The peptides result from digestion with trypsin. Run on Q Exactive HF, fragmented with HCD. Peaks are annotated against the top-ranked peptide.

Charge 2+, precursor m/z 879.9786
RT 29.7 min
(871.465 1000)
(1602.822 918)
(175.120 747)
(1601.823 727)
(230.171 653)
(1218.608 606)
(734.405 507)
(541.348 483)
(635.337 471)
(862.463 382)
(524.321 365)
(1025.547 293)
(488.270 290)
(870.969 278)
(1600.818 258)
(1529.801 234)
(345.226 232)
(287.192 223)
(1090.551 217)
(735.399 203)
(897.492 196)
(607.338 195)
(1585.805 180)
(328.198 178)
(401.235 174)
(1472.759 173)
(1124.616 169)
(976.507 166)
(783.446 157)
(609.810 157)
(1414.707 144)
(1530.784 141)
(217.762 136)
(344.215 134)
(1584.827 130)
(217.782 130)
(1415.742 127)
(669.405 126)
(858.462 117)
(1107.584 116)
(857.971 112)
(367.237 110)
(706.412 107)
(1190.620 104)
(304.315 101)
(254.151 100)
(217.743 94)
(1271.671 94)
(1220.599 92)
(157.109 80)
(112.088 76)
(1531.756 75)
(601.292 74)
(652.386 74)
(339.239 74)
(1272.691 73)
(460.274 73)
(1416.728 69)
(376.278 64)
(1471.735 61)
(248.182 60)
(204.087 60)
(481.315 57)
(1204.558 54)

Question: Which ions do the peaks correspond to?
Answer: 112.088: imm. R-NH3, 157.109: y1-H2O, 175.120: y1, 230.171: cleaved tag, 254.151: internal PVG, 287.192: b1, 328.198: y3-NH3, 344.215: b2, 345.226: y3, 367.237: internal PVGL, 401.235: b3, 460.274: a4, 488.270: b4, 524.321: y5-NH3, 541.348: y5, 607.338: a5, 635.337: b5, 652.386: y6-NH3, 669.405: y6, 706.412: a6, 734.405: b6, 783.446: y7, 862.463: b7, 870.969: prec-H2O++, 871.465: prec-NH3++, 897.492: y8, 976.507: b8, 1025.547: y9, 1090.551: b9, 1107.584: y10-NH3, 1124.616: y10, 1190.620: a10, 1218.608: b10, 1415.742: y13, 1471.735: b13, 1472.759: y14, 1584.827: b14

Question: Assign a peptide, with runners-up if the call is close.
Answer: [TMT6plex]-GGGSFVQNNQPVGLR
ID confidence: 99%

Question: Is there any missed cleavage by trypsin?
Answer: None present.

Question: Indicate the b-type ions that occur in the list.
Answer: b1, b2, b3, b4, b5, b6, b7, b8, b9, b10, b13 and b14.

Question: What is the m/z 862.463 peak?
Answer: For m/z 862.463, the assignment is b7: the first 7 residues (GGGSFVQ), charge 1+.